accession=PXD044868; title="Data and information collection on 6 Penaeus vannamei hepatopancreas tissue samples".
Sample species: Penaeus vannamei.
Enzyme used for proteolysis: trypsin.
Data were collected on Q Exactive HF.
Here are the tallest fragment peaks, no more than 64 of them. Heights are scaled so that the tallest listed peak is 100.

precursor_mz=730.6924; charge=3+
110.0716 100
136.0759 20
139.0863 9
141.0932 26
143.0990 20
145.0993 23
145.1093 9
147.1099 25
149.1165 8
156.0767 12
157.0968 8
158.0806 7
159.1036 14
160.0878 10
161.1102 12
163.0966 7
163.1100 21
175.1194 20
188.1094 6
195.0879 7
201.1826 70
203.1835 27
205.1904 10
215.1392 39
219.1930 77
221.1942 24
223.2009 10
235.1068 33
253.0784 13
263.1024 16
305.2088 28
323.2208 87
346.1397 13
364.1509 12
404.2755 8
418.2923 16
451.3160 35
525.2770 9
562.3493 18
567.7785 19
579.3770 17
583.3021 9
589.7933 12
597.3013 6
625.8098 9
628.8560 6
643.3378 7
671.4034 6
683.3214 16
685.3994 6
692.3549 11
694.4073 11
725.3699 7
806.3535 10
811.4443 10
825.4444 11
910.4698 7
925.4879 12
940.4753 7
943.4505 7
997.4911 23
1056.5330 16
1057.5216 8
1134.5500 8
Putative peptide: (+304.21)-DFTVSAMHGDMDQK(+304.21)
How sure: 99%
Mods: an iTRAQ 8-plex tag on the N-terminus and an iTRAQ 8-plex tag on K14
Elemental formula: C79[13C]14H148N24[15N]2O30S2
Calculated mass: 2189.0706 Da
Intensity explained: 27%
Bond coverage: 8 of 13
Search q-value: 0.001
Measured neutral mass: 2189.055 Da
Peak annotations:
110.0716 100 Imm-H
136.0759 20 ?
139.0863 9 ?
141.0932 26 ?
143.0990 20 ?
145.0993 23 ?
145.1093 9 ?
147.1099 25 ?
149.1165 8 ?
156.0767 12 ?
157.0968 8 ?
158.0806 7 ?
159.1036 14 ?
160.0878 10 ?
161.1102 12 ?
163.0966 7 ?
163.1100 21 ?
175.1194 20 ?
188.1094 6 ?
195.0879 7 ?
201.1826 70 ?
203.1835 27 ?
205.1904 10 ?
215.1392 39 ?
219.1930 77 ?
221.1942 24 ?
223.2009 10 ?
235.1068 33 ?
253.0784 13 ?
263.1024 16 ?
305.2088 28 ?
323.2208 87 ?
346.1397 13 ?
364.1509 12 ?
404.2755 8 ?
418.2923 16 ?
451.3160 35 y(1)+
525.2770 9 ?
562.3493 18 y(2)-NH3+
567.7785 19 y(7)++
579.3770 17 y(2)+
583.3021 9 ?
589.7933 12 ?
597.3013 6 b(8)++
625.8098 9 b(9)++
628.8560 6 ?
643.3378 7 ?
671.4034 6 ?
683.3214 16 b(10)++
685.3994 6 ?
692.3549 11 ?
694.4073 11 y(3)+
725.3699 7 ?
806.3535 10 b(12)++
811.4443 10 ?
825.4444 11 y(4)+
910.4698 7 ?
925.4879 12 b(6)+
940.4753 7 y(5)+
943.4505 7 ?
997.4911 23 y(6)+
1056.5330 16 b(7)+
1057.5216 8 ?
1134.5500 8 y(7)+